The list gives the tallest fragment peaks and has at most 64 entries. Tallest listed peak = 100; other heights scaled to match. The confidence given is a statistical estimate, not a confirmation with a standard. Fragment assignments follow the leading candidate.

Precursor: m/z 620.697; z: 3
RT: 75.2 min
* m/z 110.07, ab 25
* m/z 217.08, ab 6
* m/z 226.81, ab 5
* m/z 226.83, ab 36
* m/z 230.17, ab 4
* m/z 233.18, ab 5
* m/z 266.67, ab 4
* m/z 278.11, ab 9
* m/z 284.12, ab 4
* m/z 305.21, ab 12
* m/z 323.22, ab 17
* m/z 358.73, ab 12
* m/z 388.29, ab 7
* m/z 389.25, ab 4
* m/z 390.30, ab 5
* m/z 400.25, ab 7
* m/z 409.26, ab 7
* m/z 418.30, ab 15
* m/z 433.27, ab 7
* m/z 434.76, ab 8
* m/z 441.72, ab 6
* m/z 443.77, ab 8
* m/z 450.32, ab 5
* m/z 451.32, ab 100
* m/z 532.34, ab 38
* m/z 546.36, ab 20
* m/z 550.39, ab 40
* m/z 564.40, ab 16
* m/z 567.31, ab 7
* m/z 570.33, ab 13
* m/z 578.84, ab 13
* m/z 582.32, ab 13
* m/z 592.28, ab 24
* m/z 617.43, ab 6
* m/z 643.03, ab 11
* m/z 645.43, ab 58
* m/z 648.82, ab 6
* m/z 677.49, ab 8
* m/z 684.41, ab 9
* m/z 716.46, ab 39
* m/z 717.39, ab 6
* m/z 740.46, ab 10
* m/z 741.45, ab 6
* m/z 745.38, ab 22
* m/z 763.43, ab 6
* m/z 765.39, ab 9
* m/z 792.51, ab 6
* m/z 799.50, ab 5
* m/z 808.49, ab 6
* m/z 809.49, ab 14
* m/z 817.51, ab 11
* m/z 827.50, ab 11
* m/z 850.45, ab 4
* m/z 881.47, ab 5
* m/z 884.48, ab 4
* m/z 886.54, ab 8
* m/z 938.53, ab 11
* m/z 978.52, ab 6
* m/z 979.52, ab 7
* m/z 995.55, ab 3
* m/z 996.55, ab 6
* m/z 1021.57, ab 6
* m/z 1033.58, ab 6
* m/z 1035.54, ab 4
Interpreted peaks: 451.32 (y_1), 550.39 (y_2), 740.46 (y_3), 827.50 (y_4), 418.30 (b_1), 532.34 (b_2), 645.43 (b_3), 716.46 (b_4), 817.51 (b_5), 1033.58 (b_7), 809.49 (y_4-18), 938.53 (y_5-18), 799.50 (b_5-18), 886.54 (b_6-18), 390.30 (a_1), 617.43 (a_3), 217.08 (internal-SE), 278.11 (internal-SW[Trp->Kynurenin]), 305.21 (whole tag)
Candidates:
1) [TMTpro]-LNLATSESW[Trp->Kynurenin]VK[TMTpro] (prob. 80%)
2) [TMTpro]-LNIATSESW[Trp->Kynurenin]VK[TMTpro] (prob. 10%)
Mass alone cannot separate the I and L versions.

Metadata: Proteins were subjected to digestion with trypsin. The instrument used was Orbitrap Fusion Lumos.